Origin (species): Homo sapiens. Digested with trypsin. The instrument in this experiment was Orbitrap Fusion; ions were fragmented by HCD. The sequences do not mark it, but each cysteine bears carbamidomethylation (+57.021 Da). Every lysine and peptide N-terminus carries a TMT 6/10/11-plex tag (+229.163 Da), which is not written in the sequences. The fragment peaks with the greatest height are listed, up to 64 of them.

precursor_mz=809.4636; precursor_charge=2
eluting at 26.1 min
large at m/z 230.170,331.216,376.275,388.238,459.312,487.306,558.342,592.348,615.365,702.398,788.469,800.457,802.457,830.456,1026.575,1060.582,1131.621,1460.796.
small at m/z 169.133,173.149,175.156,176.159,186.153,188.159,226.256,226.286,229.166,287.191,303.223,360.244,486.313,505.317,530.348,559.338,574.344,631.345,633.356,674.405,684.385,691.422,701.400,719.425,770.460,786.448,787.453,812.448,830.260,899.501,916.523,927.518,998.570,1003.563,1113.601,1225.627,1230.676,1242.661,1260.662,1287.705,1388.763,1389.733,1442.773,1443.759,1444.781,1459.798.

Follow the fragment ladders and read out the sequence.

The precursor at m/z 809.4636 with charge 2+ has a neutral mass of 1616.913 Da.

The y series is read from the C-terminus and starts from water plus a proton (19.018):
y1 376.275: +357.257 = K(+229.16)
y2 505.317: +129.042 = E
y3 592.348: +87.031 = S
y4 691.422: +99.074 = V
y5 788.469: +97.047 = P
y6 916.523: +128.054 = Q
y7 1003.563: +87.040 = S
y8 1060.582: +57.019 = G
y9 1131.621: +71.039 = A
y10 1230.676: +99.055 = V
y11 1287.705: +57.029 = G
The whole peptide (MH+) lies 330.21 above the last y ion, matching T with the terminal +229.16

b ladder (N-terminus first), start = proton (1.007):
b1 331.216: +330.209 = T with the terminal +229.16
b2 388.238: +57.022 = G
b3 487.306: +99.068 = V
b4 558.342: +71.036 = A
b5 615.365: +57.023 = G
b6 702.398: +87.033 = S
b7 830.456: +128.058 = Q
b8 927.518: +97.062 = P
b9 1026.575: +99.057 = V
b10 1113.601: +87.026 = S
b11 1242.661: +129.060 = E
Interval from the last b ion to the full peptide (MH+ less H2O): 357.25 = K(+229.16)

The assignment is TGVAGSQPVSEK, and calculation gives its mass as 1616.914 Da.

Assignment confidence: 99%
Peak assignments:
230.17: intact tag
788.47: y5
830.46: b7
592.35: y3
487.31: b3
376.28: y1
388.24: b2
459.31: a3
558.34: b4
702.40: b6
1131.62: y9
1060.58: y8
615.37: b5
802.46: a7
331.22: b1
800.46: parent-18^2
1026.58: b9
505.32: y2
1287.71: y11
303.22: a1
674.41: a6
812.45: b7-18
899.50: y6-17
1242.66: b11
1113.60: b10
1003.56: y7
916.52: y6
530.35: a4
684.39: b6-18
691.42: y4
927.52: b8
770.46: y5-18
574.34: y3-18
1225.63: b11-17
1230.68: y10
360.24: a2